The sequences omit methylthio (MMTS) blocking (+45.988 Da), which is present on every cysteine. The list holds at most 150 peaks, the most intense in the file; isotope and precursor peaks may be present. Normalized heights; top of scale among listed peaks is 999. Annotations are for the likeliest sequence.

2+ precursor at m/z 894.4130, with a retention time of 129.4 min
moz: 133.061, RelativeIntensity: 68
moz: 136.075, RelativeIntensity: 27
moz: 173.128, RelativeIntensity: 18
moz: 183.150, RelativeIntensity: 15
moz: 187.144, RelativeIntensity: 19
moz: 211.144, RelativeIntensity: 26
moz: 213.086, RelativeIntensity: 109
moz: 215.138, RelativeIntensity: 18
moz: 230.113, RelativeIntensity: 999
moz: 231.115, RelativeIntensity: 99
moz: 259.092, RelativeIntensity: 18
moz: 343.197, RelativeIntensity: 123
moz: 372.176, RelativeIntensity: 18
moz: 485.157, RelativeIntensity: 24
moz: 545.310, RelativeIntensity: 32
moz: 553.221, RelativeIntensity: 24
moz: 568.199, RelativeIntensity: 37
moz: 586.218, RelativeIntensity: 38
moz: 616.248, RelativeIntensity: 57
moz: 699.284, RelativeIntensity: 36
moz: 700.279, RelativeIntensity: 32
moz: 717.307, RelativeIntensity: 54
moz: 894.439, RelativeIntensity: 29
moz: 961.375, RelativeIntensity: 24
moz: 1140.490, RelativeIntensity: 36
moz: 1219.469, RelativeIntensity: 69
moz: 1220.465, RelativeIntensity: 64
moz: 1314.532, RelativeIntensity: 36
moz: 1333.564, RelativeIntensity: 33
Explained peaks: 133.06 y1, 183.15 internal LP-CO, 187.14 internal TI-CO, 211.14 internal LP, 213.09 y2-NH3, 215.14 internal TI, 230.11 y2, 231.12 y2 M+1, 259.09 internal EE, 343.20 y3, 372.18 internal EEL, 485.16 b5-H2O, 586.22 b6-H2O, 699.28 b7-H2O, 717.31 b7, 961.38 b9, 1219.47 b11, 1220.47 b11 M+1, 1314.53 b12-H2O
Top hit: ESGNDTIDEEELILPN (confidence 90%)
Formula: C74H118N18O33 | Precursor mass error: +0.3 ppm | Explained intensity: 85% | Backbone bonds with an ion: 6 of 15 | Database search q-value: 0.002 | Residues whose order the peaks leave open: E1-I7, D8-E9

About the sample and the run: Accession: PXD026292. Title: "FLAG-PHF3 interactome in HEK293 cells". Taxon: Homo sapiens. Recorded for this sample: strain: HEK293T; material: cells (anti-FLAG immunoprecipitate); time: 48 h after transfection; extract: glycine eluate, trypsin digest. Protein digestion was performed with trypsin. Spectra were recorded on Q Exactive using HCD fragmentation.